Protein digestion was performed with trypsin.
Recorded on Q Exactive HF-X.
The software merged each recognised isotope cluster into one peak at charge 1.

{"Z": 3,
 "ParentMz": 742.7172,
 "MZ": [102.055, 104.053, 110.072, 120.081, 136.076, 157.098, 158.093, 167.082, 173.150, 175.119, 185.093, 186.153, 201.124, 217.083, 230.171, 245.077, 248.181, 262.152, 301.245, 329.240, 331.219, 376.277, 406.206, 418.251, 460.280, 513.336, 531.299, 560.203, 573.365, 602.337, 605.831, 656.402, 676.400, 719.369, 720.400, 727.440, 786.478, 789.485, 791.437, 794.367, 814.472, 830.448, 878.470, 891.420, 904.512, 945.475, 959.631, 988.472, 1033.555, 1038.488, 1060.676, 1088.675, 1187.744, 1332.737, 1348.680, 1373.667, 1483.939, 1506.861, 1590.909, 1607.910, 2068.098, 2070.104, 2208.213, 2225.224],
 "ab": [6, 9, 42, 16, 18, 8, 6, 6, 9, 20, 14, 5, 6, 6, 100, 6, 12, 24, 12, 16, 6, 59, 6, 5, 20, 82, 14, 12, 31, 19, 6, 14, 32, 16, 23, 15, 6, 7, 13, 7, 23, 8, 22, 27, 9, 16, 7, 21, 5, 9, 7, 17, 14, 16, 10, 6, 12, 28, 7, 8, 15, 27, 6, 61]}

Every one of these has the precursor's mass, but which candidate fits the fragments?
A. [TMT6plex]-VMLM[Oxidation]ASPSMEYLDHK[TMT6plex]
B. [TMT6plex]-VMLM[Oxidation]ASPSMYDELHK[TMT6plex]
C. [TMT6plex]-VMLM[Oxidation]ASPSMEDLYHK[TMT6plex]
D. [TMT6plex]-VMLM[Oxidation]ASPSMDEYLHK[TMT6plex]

Answer: C
b and y ion matches: 11 for A, 10 for B, 13 for C and 11 for D.

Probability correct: 99%
Peak annotations:
- imm E, 102.055
- imm M, 104.053
- imm H, 110.072
- imm Y, 136.076
- whole tag, 230.171
- a(1), 301.245
- b(1), 329.240
- y(1), 376.277
- b(2), 460.280
- y(2), 513.336
- int(PSMED), 560.203
- b(3), 573.365
- b(4)-CH4SO, 656.402
- y(3), 676.400
- b(4), 720.400
- b(5)-CH4SO, 727.440
- y(4), 789.485
- b(5), 791.437
- b(6)-CH4SO, 814.472
- b(6), 878.470
- y(5), 904.512
- y(6), 1033.555
- y(9), 1348.680
- b(11)-CH4SO, 1373.667